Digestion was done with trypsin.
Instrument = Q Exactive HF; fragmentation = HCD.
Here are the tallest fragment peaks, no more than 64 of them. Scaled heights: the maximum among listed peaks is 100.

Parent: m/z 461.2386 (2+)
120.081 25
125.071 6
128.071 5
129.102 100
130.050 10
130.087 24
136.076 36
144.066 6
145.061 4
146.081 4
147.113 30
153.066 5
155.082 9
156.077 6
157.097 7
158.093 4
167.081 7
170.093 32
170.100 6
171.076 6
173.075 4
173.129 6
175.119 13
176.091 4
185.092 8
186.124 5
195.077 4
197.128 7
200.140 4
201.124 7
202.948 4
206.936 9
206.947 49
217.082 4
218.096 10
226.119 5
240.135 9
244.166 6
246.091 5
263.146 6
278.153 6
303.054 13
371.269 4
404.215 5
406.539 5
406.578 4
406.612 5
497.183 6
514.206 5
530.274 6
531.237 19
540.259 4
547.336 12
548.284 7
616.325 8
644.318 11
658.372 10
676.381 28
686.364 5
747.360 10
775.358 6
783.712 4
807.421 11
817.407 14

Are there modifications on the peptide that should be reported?
No, nothing to report.

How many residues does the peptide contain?
Length: 7 residues.

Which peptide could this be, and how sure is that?
  NMERIMK, probability 99%

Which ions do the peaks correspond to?
* 129.102 = y1-H2O
* 147.113 = y1
* 676.381 = y5
* 130.087 = y1-NH3
* 531.237 = b4
* 547.336 = y4
* 807.421 = y6
* 644.318 = b5
* 658.372 = y5-H2O
* 218.096 = a2
* 747.360 = a6
* 616.325 = a5
* 278.153 = y2
* 530.274 = internal MERI
* 775.358 = b6
* 514.206 = b4-NH3
* 404.215 = y6++
* 246.091 = b2

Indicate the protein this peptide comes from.
Putative heat shock protein HSP 90-alpha A4 (HSP90AA4P, Q58FG1), residues 297 to 303; it is shared, with other genes numbering 4.